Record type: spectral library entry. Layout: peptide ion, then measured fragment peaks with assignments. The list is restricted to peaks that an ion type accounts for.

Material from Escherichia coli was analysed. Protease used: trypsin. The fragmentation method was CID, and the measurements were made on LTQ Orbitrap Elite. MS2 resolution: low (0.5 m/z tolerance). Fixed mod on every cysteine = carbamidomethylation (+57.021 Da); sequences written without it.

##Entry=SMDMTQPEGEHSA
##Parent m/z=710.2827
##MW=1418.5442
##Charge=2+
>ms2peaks
* 218.9 -> 3.0 = b(2)
* 296.0 -> 4.0 = y(3)-H2O
* 334.1 -> 19.0 = b(3)
* 465.0 -> 4.6 = b(4)
* 500.2 -> 8.8 = y(5)
* 501.2 -> 3.6 = y(5) 13C
* 538.1 -> 2.4 = a(5)
* 548.0 -> 6.1 = b(5)-H2O
* 566.1 -> 8.9 = b(5)
* 629.3 -> 4.2 = y(6)
* 676.1 -> 21.4 = b(6)-H2O
* 677.3 -> 6.6 = b(6)-H2O 13C
* 694.0 -> 27.5 = b(6)
* 695.2 -> 9.0 = b(6) 13C
* 726.2 -> 100.0 = y(7)
* 727.1 -> 23.3 = y(7) 13C
* 837.3 -> 7.5 = y(8)-NH3
* 838.3 -> 2.6 = y(8)-NH3 13C
* 854.5 -> 11.1 = y(8)
* 920.4 -> 3.0 = b(8)
* 955.2 -> 13.2 = y(9)
* 956.3 -> 6.7 = y(9) 13C
* 1201.4 -> 3.0 = y(11)
* 1202.2 -> 2.8 = y(11) 13C
Match probability: 0.99